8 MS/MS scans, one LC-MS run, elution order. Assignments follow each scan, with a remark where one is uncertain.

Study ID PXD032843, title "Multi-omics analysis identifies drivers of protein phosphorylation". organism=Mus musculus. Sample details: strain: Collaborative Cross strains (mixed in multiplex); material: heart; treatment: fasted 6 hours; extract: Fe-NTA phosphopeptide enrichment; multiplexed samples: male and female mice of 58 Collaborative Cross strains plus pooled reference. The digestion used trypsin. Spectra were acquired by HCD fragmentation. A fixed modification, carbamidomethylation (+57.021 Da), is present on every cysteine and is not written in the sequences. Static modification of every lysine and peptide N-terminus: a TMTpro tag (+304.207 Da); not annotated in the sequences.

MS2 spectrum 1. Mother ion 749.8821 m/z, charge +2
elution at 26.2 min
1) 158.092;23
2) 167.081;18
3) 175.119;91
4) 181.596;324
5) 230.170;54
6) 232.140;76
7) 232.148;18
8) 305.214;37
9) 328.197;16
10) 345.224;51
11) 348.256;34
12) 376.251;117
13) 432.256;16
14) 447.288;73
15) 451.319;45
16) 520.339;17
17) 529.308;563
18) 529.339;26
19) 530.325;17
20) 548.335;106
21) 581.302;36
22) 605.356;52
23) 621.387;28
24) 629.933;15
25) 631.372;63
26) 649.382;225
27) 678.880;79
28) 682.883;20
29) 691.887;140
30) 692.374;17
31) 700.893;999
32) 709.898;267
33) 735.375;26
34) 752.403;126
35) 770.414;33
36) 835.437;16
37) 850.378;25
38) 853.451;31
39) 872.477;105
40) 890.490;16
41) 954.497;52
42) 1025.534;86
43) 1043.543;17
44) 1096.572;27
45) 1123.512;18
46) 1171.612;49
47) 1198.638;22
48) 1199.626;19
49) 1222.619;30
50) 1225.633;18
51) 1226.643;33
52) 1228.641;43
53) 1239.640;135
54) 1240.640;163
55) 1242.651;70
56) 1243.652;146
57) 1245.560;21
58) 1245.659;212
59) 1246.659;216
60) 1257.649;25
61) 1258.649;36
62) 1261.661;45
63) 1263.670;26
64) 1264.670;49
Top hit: AATTPGS[+79.9663]PSLGR
Est. probability: 0.99
PTMs: phosphorylation on S7
Formula: C54[13C]7H105N16[15N]2O23P
Calculated monoisotopic mass: 1497.7513 Da
Annotation: 158.092 (y1-NH3), 175.119 (y1), 232.140 (y2), 305.214 (cleaved tag), 328.197 (y3-NH3), 345.224 (y3), 348.256 (a1), 376.251 (b1), 432.256 (y4), 447.288 (b2), 520.339 (a3), 529.308 (y5), 530.325 (b3-H2O), 548.335 (b3), 621.387 (a4), 631.372 (b4-H2O), 649.382 (b4), 700.893 (p-H3PO4²⁺), 752.403 (y8-H3PO4), 850.378 (y8), 853.451 (y9-H3PO4), 872.477 (b7-H3PO4), 954.497 (y10-H3PO4), 1025.534 (y11-H3PO4), 1123.512 (y11)

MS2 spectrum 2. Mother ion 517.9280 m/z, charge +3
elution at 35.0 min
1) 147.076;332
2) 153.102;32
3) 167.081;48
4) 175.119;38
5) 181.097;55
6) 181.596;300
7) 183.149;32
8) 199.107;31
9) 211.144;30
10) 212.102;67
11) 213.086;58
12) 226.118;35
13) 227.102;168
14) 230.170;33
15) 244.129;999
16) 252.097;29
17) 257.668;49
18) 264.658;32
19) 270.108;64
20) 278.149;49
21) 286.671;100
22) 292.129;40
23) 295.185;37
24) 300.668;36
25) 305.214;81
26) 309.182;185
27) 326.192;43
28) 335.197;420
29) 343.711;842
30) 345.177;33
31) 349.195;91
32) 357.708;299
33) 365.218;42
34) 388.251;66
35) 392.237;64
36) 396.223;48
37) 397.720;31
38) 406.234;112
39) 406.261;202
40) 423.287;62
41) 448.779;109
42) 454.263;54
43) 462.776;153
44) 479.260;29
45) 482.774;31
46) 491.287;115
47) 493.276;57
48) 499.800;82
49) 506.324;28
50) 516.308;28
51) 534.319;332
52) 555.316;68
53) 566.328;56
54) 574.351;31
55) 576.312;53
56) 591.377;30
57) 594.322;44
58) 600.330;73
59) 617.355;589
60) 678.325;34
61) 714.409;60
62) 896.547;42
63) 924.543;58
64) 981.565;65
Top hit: TQT[+79.9663]PPLGQTPQ
Est. probability: 0.99
PTMs: phosphorylation on T3
Formula: C58[13C]7H108N15[15N]2O24P
Calculated monoisotopic mass: 1550.7666 Da
Annotation: 147.076 (y1), 226.118 (y2-H2O), 227.102 (y2-NH3), 244.129 (y2), 305.214 (cleaved tag), 345.177 (y3), 365.218 (int PPLG), 396.223 (int PLGQ), 406.261 (b1), 493.276 (int PPLGQ), 506.324 (a2), 516.308 (b2-H2O), 534.319 (b2), 594.322 (int PPLGQT), 617.355 (b3-H3PO4), 714.409 (b4-H3PO4), 924.543 (b6-H3PO4), 981.565 (b7-H3PO4)

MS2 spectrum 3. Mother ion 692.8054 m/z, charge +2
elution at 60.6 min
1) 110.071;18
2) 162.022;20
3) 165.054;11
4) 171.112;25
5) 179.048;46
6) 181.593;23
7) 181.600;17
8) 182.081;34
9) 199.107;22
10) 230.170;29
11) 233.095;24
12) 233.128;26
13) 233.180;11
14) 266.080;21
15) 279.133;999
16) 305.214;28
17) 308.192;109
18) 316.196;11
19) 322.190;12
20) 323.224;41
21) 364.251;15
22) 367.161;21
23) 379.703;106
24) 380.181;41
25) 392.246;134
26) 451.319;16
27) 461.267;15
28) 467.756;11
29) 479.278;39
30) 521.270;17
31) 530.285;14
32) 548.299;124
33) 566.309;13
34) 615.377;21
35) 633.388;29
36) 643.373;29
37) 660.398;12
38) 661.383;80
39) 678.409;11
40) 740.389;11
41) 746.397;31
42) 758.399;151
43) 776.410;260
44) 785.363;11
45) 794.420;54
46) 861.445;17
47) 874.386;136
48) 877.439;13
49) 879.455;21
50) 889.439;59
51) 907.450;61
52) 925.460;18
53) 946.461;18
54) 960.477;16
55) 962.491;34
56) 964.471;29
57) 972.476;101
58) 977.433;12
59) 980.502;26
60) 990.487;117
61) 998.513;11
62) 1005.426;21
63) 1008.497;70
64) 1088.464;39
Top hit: SSS[+79.9663]LDMTPY
Est. probability: 0.95
PTMs: phosphorylation on S3
Formula: C50[13C]7H91N10[15N]2O23PS
Calculated monoisotopic mass: 1383.5954 Da
Annotation: 171.112 (int TP-CO), 182.081 (y1), 199.107 (int TP), 233.095 (int MT), 279.133 (y2), 305.214 (cleaved tag), 364.251 (a1), 380.181 (y3), 392.246 (b1), 461.267 (b2-H2O), 479.278 (b2), 548.299 (b3-H3PO4), 661.383 (b4-H3PO4), 776.410 (b5-H3PO4), 874.386 (b5), 907.450 (b6-H3PO4), 977.433 (a6), 1005.426 (b6), 1008.497 (b7-H3PO4), 1088.464 (b7-H2O)

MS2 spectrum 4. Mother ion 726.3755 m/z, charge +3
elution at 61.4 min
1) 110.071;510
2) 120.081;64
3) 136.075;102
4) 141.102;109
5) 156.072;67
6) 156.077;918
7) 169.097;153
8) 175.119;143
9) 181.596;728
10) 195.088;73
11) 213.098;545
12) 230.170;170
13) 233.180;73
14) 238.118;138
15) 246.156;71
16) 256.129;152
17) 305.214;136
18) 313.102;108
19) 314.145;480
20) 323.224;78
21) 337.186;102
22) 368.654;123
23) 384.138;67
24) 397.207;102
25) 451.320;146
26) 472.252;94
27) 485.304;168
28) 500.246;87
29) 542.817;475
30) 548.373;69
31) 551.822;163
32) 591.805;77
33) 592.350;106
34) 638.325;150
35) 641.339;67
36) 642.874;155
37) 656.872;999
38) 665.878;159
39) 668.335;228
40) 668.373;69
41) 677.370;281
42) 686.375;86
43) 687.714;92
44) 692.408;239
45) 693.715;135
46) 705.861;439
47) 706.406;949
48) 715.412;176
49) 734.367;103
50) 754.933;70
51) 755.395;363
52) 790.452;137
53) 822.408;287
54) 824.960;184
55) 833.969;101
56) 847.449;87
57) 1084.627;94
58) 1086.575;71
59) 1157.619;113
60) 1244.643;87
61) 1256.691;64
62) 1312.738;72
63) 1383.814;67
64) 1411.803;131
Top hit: KYS[+79.9663]DVEVPASVTGH
Est. probability: 0.99
PTMs: phosphorylation on S3
Formula: C81[13C]14H152N19[15N]4O32P
Calculated monoisotopic mass: 2176.1062 Da
Annotation: 110.071 (H immonium), 136.075 (Y immonium), 141.102 (int PA-CO), 156.077 (y1), 169.097 (int PA), 195.088 (y2-H2O), 213.098 (y2), 238.118 (int PAS-H2O), 256.129 (int PAS), 305.214 (cleaved tag), 314.145 (y3), 397.207 (int EVPA), 485.304 (b3-H3PO4²⁺), 500.246 (y5), 542.817 (b4-H3PO4²⁺), 591.805 (b4²⁺), 592.350 (b5-H3PO4²⁺), 641.339 (b5²⁺), 656.872 (b6-H3PO4²⁺), 668.335 (y7), 693.715 (p-H3PO4³⁺), 705.861 (b6²⁺), 706.406 (b7-H3PO4²⁺), 754.933 (b8-H3PO4²⁺), 755.395 (b7²⁺), 790.452 (b9-H3PO4²⁺), 833.969 (b10-H3PO4²⁺), 1084.627 (b4-H3PO4), 1312.738 (b6-H3PO4), 1411.803 (b7-H3PO4)

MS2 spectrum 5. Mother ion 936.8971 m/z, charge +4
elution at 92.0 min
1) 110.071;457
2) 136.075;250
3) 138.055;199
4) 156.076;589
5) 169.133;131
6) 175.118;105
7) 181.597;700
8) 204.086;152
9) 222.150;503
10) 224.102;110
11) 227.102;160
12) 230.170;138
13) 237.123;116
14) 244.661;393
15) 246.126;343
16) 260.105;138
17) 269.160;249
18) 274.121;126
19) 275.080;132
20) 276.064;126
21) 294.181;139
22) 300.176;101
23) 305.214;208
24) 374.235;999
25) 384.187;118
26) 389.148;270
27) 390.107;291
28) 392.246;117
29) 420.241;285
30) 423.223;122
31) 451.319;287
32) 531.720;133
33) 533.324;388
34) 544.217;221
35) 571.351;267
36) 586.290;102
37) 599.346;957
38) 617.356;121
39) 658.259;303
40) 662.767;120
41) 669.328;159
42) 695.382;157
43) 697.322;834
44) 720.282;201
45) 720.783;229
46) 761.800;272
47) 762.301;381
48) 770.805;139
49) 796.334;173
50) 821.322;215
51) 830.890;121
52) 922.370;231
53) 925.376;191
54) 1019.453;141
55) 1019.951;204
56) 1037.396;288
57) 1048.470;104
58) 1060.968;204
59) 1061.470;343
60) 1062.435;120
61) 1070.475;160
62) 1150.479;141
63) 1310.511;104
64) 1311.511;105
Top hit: S[+79.9663]PQPPVEEEDEHFDDTVVCLDTYNCDLH
Est. probability: 0.99
PTMs: phosphorylation on S1
Formula: C150[13C]7H232N37[15N]2O61PS2
Calculated monoisotopic mass: 3743.5605 Da
Annotation: 110.071 (H immonium), 136.075 (Y immonium), 156.076 (y1), 269.160 (y2), 294.181 (int PPV), 305.214 (cleaved tag), 384.187 (y3), 389.148 (int CLD), 390.107 (int NCD), 423.223 (int PPVE), 544.217 (y4), 599.346 (b3-H3PO4), 658.259 (y5), 669.328 (a3), 697.322 (b3), 821.322 (y6), 830.890 (b12-H3PO4²⁺), 922.370 (y7), 1019.453 (b15-H3PO4²⁺), 1019.951 (b15-H3PO4²⁺ M+1), 1037.396 (y8), 1062.435 (y17²⁺), 1150.479 (y9), 1310.511 (y10), 1311.511 (y10 M+1)

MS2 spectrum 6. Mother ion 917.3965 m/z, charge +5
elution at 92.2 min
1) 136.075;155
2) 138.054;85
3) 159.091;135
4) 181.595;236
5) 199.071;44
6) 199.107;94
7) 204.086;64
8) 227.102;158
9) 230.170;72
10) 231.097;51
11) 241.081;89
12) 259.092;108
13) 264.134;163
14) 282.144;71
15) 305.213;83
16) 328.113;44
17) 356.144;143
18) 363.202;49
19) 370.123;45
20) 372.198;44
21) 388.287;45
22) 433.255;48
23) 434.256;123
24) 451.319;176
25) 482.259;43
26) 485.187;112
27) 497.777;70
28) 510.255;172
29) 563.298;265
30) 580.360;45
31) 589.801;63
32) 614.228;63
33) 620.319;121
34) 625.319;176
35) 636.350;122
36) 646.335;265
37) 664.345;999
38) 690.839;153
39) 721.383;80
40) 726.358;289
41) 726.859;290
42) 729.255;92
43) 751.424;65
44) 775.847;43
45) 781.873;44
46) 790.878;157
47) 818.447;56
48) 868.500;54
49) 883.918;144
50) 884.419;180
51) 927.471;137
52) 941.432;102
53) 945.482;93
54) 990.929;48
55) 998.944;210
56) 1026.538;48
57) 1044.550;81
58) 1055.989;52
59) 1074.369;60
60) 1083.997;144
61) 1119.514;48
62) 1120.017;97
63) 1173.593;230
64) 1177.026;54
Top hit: EETPPSVEPEEEEDTEDAGLDDWEAMAS[+79.9663]DEEREK isolated at M+1
Est. probability: 0.99
PTMs: phosphorylation on S28
Formula: C175[13C]14H288N41[15N]4O82PS
Calculated monoisotopic mass: 4580.9559 Da
Annotation: 159.091 (W immonium), 199.107 (int TP), 227.102 (int EP), 231.097 (int ET), 241.081 (int EE-H2O), 259.092 (int EE), 264.134 (int PPS-H2O), 282.144 (int PPS), 305.213 (cleaved tag), 356.144 (int EPE), 433.255 (y4²⁺), 434.256 (b1), 451.319 (y1), 485.187 (int EPEE), 497.777 (y5²⁺), 510.255 (int PPSVE), 563.298 (b2), 580.360 (y2), 589.801 (y7-H3PO4²⁺), 614.228 (int PEEEE), 625.319 (y8-H3PO4²⁺), 636.350 (a3), 646.335 (b3-H2O), 664.345 (b3), 690.839 (y9-H3PO4²⁺), 726.358 (y10-H3PO4²⁺), 726.859 (y10-H3PO4²⁺ M+1), 729.255 (int PEEEED), 790.878 (y11-H3PO4²⁺), 883.918 (y12-H3PO4²⁺), 884.419 (y12-H3PO4²⁺ M+1), 927.471 (b6-H2O), 941.432 (y13-H3PO4²⁺), 945.482 (b6), 998.944 (y14-H3PO4²⁺), 1026.538 (b7-H2O), 1044.550 (b7), 1083.997 (y16-H3PO4²⁺), 1119.514 (y17-H3PO4²⁺), 1120.017 (y17-H3PO4²⁺ M+1), 1173.593 (b8), 1177.026 (y18-H3PO4²⁺)

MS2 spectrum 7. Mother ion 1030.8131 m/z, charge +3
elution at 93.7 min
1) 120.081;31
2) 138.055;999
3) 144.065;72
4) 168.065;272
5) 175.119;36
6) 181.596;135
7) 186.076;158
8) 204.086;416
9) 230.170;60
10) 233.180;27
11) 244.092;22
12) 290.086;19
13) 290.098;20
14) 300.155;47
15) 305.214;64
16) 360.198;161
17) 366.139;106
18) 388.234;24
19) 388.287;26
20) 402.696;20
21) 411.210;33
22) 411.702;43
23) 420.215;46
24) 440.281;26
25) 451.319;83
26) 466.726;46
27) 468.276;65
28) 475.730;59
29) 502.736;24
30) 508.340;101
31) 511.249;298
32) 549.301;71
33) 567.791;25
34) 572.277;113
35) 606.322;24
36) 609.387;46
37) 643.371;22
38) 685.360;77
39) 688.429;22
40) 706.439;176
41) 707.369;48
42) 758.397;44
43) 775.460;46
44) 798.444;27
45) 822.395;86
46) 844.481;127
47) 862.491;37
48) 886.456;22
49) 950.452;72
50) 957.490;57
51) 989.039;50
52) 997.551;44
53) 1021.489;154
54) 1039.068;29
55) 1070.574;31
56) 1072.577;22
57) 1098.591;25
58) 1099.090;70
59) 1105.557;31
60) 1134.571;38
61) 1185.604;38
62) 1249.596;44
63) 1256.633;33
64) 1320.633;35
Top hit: PM[+15.9949]GTDQAIDALSSDFTCSS[+79.9663]PTGK
Est. probability: 0.90
PTMs: oxidation on M2 and phosphorylation on S19
Formula: C114[13C]14H207N28[15N]4O49PS2
Calculated monoisotopic mass: 3089.4220 Da
Annotation: 120.081 (F immonium), 290.098 (int SSD), 300.155 (int AID), 305.214 (cleaved tag), 388.234 (y5-H3PO4²⁺), 451.319 (y1), 508.340 (y2), 549.301 (b2), 606.322 (b3), 609.387 (y3), 643.371 (b4-CH4SO), 688.429 (y4-H2O), 706.439 (y4), 707.369 (b4), 758.397 (b5-CH4SO), 775.460 (y5-H3PO4), 822.395 (b5), 862.491 (y6-H3PO4), 886.456 (b6-CH4SO), 950.452 (b6), 957.490 (b7-CH4SO), 1021.489 (b7), 1070.574 (b8-CH4SO), 1134.571 (b8), 1185.604 (b9-CH4SO), 1249.596 (b9), 1256.633 (b10-CH4SO), 1320.633 (b10)

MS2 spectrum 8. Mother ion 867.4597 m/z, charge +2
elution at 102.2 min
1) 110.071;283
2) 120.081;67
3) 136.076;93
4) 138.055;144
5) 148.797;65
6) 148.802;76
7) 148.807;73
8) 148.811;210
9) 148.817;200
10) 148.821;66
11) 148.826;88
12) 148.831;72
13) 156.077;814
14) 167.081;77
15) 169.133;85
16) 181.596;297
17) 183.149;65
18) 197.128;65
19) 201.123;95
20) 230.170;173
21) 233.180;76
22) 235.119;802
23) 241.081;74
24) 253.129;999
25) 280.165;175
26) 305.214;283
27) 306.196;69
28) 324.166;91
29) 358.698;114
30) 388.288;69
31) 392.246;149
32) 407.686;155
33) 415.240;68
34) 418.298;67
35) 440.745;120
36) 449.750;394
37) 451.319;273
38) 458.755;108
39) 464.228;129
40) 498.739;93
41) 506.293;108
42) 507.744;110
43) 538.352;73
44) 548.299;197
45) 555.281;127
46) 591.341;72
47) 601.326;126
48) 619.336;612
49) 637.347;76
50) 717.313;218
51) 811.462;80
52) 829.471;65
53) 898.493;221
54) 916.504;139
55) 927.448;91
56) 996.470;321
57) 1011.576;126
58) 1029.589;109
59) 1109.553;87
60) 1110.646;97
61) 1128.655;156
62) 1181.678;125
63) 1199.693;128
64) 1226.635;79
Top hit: SSS[+79.9663]APLSLVALAPH
Est. probability: 0.70
Runners-up: SS[+79.9663]SAPLSLVALAPH (0.25)
Annotation, assuming the first: 110.071 (H immonium), 156.077 (y1), 201.123 (int LS), 235.119 (y2-H2O), 253.129 (y2), 305.214 (cleaved tag), 324.166 (y3), 392.246 (b1), 548.299 (b3-H3PO4), 619.336 (b4-H3PO4), 717.313 (b4), 829.471 (b6-H3PO4), 916.504 (b7-H3PO4), 927.448 (b6), 996.470 (b7-H2O), 1029.589 (b8-H3PO4), 1109.553 (b8-H2O), 1128.655 (b9-H3PO4), 1199.693 (b10-H3PO4), 1226.635 (b9)